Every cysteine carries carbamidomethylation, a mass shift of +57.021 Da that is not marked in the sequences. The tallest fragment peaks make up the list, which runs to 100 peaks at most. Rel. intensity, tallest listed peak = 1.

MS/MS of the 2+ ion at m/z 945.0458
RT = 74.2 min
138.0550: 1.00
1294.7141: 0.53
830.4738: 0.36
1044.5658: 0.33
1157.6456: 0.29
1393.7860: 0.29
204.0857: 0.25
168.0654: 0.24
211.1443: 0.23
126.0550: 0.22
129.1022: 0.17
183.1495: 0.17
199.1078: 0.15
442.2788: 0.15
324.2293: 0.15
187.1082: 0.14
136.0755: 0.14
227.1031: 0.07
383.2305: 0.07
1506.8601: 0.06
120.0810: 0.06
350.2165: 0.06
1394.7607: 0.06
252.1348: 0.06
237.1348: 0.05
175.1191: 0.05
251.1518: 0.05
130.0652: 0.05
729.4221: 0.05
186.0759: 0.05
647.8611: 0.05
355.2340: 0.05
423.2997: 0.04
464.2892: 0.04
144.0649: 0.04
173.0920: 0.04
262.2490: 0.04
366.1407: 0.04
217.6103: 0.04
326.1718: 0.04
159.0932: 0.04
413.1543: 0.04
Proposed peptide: ATPLIVHLVDTSSLPLGR
Posterior probability: 99%
Mods: none | Molecular formula: C85H145N23O25 | Theoretical neutral mass: 1888.0782 Da | Error: -0.6 ppm | Intensity explained: 43% | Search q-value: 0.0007
Annotated peaks: 173.0920 b(2) | 175.1191 y(1) | 252.1348 b(3)-H2O | 324.2293 internal PLI | 350.2165 internal IVH | 355.2340 a(4) | 383.2305 b(4) | 423.2997 internal PLIV | 442.2788 y(4) | 647.8611 y(12) 2+ | 729.4221 y(7) | 830.4738 y(8) | 1044.5658 y(10) | 1157.6456 y(11) | 1294.7141 y(12) | 1393.7860 y(13) | 1506.8601 y(14)

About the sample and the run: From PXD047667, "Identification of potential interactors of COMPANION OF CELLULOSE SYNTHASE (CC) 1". The sample was obtained from Arabidopsis thaliana. Proteolytic enzyme: trypsin. Tandem mass spectra were obtained on Q Exactive HF by means of HCD fragmentation.